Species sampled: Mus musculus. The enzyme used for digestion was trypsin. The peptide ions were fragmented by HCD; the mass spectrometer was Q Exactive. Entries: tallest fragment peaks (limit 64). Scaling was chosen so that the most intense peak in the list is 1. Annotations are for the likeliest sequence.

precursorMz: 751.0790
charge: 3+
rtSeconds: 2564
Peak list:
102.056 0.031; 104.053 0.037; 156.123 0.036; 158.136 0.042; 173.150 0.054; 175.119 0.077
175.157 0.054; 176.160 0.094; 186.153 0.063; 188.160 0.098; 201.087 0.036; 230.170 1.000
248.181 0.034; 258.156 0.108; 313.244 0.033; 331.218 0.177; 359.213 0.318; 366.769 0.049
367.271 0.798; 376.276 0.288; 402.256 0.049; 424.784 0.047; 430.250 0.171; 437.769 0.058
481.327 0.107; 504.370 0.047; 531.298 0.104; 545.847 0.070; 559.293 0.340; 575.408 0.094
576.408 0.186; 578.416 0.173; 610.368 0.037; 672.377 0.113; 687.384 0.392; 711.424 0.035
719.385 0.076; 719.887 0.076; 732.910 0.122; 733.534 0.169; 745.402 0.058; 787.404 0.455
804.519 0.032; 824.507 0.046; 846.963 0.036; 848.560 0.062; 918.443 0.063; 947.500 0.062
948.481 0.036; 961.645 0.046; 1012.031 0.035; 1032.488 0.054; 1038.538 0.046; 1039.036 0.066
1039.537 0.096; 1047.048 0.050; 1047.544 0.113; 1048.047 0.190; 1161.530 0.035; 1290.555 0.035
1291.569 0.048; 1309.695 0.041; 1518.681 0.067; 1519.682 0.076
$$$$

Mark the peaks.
{"376.276": "y1 +K(+229.16)", "733.534": "y2 +K(+229.16)", "367.271": "y2^2+", "848.560": "y3 +D", "424.784": "y3^2+", "961.645": "y4 +L", "481.327": "y4^2+", "545.847": "y5^2+ +E", "610.368": "y6^2+ +E", "732.910": "y8^2+ +MN", "846.963": "y10^2+ +LD", "359.213": "b1 +(+229.16)-E", "430.250": "b2 +A", "559.293": "b3 +E", "672.377": "b4 +L", "787.404": "b5 +D", "918.443": "b6 +M", "1032.488": "b7 +N", "1161.530": "b8 +E", "1518.681": "b11 +ELD", "331.218": "a1", "402.256": "a2", "531.298": "a3", "745.402": "precursor-NH3^3+", "201.087": "int AE", "102.056": "imm. E", "104.053": "imm. M", "230.170": "cleaved tag", "1519.682": "b11 M+1"}

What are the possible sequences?
(+229.16)-EAELDMNEELDK(+229.16)K(+229.16), firm, 99%

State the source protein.
Platelet-activating factor acetylhydrolase IB subunit beta (Pafah1b1, P63005), residues 34 to 46.